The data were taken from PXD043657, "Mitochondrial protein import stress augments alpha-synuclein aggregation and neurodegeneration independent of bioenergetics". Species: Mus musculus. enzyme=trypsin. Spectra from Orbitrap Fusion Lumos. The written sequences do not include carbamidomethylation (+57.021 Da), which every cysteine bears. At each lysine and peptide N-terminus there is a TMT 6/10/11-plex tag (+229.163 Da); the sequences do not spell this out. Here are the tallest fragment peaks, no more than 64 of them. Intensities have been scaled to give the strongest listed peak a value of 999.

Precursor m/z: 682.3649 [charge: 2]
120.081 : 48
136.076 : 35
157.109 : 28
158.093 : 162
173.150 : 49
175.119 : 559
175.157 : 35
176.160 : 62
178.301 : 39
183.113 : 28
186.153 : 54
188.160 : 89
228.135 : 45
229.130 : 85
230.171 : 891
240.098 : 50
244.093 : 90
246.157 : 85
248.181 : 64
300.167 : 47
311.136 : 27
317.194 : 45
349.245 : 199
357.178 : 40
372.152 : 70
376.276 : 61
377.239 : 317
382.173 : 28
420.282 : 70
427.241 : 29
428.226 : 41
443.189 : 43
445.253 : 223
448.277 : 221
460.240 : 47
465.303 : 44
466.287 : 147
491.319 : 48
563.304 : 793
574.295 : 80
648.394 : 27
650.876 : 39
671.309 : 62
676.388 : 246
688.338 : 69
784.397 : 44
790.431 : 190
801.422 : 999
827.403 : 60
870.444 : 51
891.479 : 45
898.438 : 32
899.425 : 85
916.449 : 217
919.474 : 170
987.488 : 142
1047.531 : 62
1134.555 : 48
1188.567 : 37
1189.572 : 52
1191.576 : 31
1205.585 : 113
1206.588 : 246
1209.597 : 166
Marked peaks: 175.119 -> y1 +R | 246.157 -> y2 +A | 317.194 -> y3 +A | 445.253 -> y4 +Q | 574.295 -> y5 +E | 688.338 -> y6 +N | 801.422 -> y7 +L | 916.449 -> y8 +N[+0.9840] | 987.488 -> y9 +A | 377.239 -> b1 +F | 448.277 -> b2 +A | 563.304 -> b3 +N[+0.9840] | 676.388 -> b4 +L | 790.431 -> b5 +N | 919.474 -> b6 +E | 1047.531 -> b7 +Q | 157.109 -> y1-H2O | 158.093 -> y1-NH3 | 229.130 -> y2-NH3 | 300.167 -> y3-NH3 | 427.241 -> y4-H2O | 428.226 -> y4-NH3 | 671.309 -> y6-NH3 | 784.397 -> y7-NH3 | 898.438 -> y8-H2O | 899.425 -> y8-NH3 | 349.245 -> a1 | 420.282 -> a2 | 648.394 -> a4 | 891.479 -> a6 | 228.135 -> int. LN | 244.093 -> int. NE | 357.178 -> int. LNE | 372.152 -> int. NEQ | 443.189 -> int. NEQA | 120.081 -> F immonium | 230.171 -> cleaved tag
Proposed peptides:
* FAN[+0.9840]LNEQAAR - 99%
Formula: C56[13C]4H95N16[15N]O19
Mass error: +4.2 ppm
Matched intensity: 79%
Cleavages seen: 9 of 9
Species: Mus musculus
Observed mass: 1362.715 Da
Stretches of unproven order: none